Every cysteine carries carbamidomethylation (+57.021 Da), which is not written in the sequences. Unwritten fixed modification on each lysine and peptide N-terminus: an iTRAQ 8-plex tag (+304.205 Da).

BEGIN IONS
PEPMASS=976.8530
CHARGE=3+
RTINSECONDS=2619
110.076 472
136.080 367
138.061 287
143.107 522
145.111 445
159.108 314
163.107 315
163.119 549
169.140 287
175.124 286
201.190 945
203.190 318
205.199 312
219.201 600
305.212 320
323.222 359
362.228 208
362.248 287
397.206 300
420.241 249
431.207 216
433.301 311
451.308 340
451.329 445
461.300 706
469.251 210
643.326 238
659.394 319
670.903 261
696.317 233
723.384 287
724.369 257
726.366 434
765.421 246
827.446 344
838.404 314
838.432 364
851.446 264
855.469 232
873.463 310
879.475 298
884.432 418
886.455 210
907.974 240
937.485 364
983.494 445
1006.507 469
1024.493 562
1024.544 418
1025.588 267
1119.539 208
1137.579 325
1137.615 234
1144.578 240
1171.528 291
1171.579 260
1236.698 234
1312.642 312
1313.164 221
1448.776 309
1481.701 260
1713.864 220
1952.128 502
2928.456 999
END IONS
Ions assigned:
m/z 451.308: y1 +K
m/z 726.366: y3 +CD
m/z 884.432: y5 +GT
m/z 983.494: y6 +V
m/z 1171.579: y8 +GM
m/z 362.228: b1 +G
m/z 461.300: b2 +V
m/z 723.384: b4 +FD
m/z 838.432: b5 +D
m/z 937.485: b6 +V
m/z 1024.544: b7 +S
m/z 1137.615: b8 +L
m/z 1236.698: b9 +V
m/z 879.475: b14^2
m/z 907.974: b15^2 +G
m/z 838.404: y13-NH3^2
m/z 1006.507: b7-H2O
m/z 433.301: a2
m/z 305.212: whole tag
Likeliest peptide: GVFDDVSLVLVGDHGMVGTCDK 99%
Modified residues: only the fixed ones
Chemical formula: C113[13C]14H206N32[15N]2O40S2
Error: +13.3 ppm
Bonds covered: 14 of 21
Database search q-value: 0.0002
Order not shown by the fragments: F3-D4, L10-H14, G18-T19, C20-D21

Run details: Species sampled: Arachis hypogaea. Recorded for this sample: run type: fraction series; material: shell; extract: high-pH reversed-phase peptide fraction; itraq channels: mixed treatment conditions. The proteins had been digested by trypsin. Instrument = TripleTOF 5600.